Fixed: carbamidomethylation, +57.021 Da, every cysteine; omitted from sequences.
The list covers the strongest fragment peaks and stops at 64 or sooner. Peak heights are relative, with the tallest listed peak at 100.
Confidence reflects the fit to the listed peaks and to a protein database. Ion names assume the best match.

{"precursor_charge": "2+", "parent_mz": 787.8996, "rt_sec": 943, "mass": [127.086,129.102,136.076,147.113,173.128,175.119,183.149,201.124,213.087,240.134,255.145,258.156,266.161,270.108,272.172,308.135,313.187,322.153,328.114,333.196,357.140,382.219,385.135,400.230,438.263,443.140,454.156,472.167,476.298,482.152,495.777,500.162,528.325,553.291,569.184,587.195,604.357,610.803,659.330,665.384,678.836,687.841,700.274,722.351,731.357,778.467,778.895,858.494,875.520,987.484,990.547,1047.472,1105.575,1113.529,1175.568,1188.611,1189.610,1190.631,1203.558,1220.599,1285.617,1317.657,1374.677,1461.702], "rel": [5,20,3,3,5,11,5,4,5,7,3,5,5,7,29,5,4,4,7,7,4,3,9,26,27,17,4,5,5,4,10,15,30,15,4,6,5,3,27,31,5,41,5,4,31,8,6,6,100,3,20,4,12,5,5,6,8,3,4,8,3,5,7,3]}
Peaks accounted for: 175.119 = y1 +R | 272.172 = y2 +P | 400.230 = y3 +Q | 528.325 = y4 +K | 665.384 = y5 +H | 778.467 = y6 +L | 875.520 = y7 +P | 438.263 = y7²⁺ | 990.547 = y8 +D | 495.777 = y8²⁺ | 1105.575 = y9 +D | 553.291 = y9²⁺ | 1220.599 = y10 +D | 610.803 = y10²⁺ | 1317.657 = y11 +P | 659.330 = y11²⁺ | 1374.677 = y12 +G | 687.841 = y12²⁺ | 1461.702 = y13 +S | 731.357 = y13²⁺ | 201.124 = b2 +LS | 700.274 = b7 | 1047.472 = b10 +PLH | 1175.568 = b11 +K | 255.145 = y2-NH3 | 382.219 = y3-H2O | 858.494 = y7-NH3 | 678.836 = y12-H2O²⁺ | 722.351 = y13-H2O²⁺ | 240.134 = b3-H2O | 1285.617 = b12-H2O | 173.128 = a2 | 778.895 = parent-H2O²⁺ | 213.087 = int PD | 266.161 = int HK | 270.108 = int GPD | 328.114 = int PDD | 357.140 = int SGPD | 385.135 = int GPDD | 443.140 = int PDDD | 476.298 = int PLHK | 604.357 = int PLHKQ
Ranking:
1. LSGPDDDPLHKQPR (0.99)
Chemical formula: C67H107N21O23
Precursor error: -0.1 ppm
Matched intensity: 82%
Protein match: Dipeptidyl peptidase 9 (DPP9, Q86TI2)
Species: Homo sapiens
Precursor neutral mass: 1573.785 Da
Order taken from the database: none

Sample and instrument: Source species: Homo sapiens. Sample details: clinical group: histologically normal; time: adult; material: natural killer cells; extract: basic reversed-phase peptide fractionation; method: basic reversed-phase fractionation, LTQ Orbitrap Elite; fraction: 16. Enzyme used for proteolysis: trypsin. Fragmentation used: HCD.